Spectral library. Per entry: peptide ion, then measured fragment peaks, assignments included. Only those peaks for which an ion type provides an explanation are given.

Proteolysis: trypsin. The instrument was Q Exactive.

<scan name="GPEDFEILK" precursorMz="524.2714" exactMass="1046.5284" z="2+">
<mz>120.081 127.087 129.102 130.087 147.113 155.081 242.186 260.197 284.124 342.129 373.281 374.135 390.202 392.145 505.227 521.187 649.394 764.419 875.443 893.457</mz>
<height>0.98 0.79 1.00 0.27 0.37 0.55 0.09 0.34 0.08 0.11 0.14 0.14 0.11 0.35 0.08 0.15 0.11 0.15 0.07 0.13</height>
<assignment>"immonium F" "a2" "y1-H2O" "y1-NH3" "y1" "b2" "y2-H2O" "y2" "b3" "PED internal" "y3" "EDF-H2O internal" "FEI internal" "EDF internal" "DFEI internal" "EDFE internal" "y5" "y6" "y7-H2O" "y7"</assignment>
</scan>
ID confidence: firm